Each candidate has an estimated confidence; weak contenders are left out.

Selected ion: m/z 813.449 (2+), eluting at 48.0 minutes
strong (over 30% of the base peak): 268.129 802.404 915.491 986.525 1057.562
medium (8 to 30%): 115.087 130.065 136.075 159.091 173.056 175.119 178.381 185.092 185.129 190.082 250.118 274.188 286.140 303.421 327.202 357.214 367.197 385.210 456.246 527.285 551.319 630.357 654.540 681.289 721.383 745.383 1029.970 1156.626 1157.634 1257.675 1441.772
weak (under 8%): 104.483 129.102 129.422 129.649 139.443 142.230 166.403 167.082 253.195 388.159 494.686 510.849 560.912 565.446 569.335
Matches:
1. LAPSTVAALGDQVEVR, probability 0.99
Calculated mass: 1624.8784 Da; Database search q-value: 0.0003; Source protein: D-3-phosphoglycerate dehydrogenase (serA, P9WNX3); Precursor neutral mass: 1624.883 Da; Stretches of unproven order: L1-A2, P3-S4, Q12-E14
Annotated peaks: 175.119 (y1 +R) | 274.188 (y2 +V) | 630.357 (y5 +QVE) | 745.383 (y6 +D) | 802.404 (y7 +G) | 915.491 (y8 +L) | 986.525 (y9 +A) | 1057.562 (y10 +A) | 1156.626 (y11 +V) | 1257.675 (y12 +T) | 1441.772 (y14 +PS) | 721.383 (y14 2+) | 185.129 (b2 +LA) | 569.335 (b6) | 551.319 (b6-H2O) | 167.082 (int. PS-H2O) | 173.056 (int. GD) | 185.092 (int. PS) | 268.129 (int. PST-H2O) | 286.140 (int. PST) | 385.210 (int. PSTV) | 456.246 (int. QVEV) | 527.285 (int. PSTVAA) | 1157.634 (y11 iso1)

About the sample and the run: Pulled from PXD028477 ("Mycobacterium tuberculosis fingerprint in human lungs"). Species in the dataset: Homo sapiens and Mycobacterium tuberculosis H37Rv. Conditions of this sample: material: exhaled breath condensate; extract: total protein, trypsin digest. Proteins were subjected to digestion with trypsin. Acquisition instrument: Q Exactive HF-X.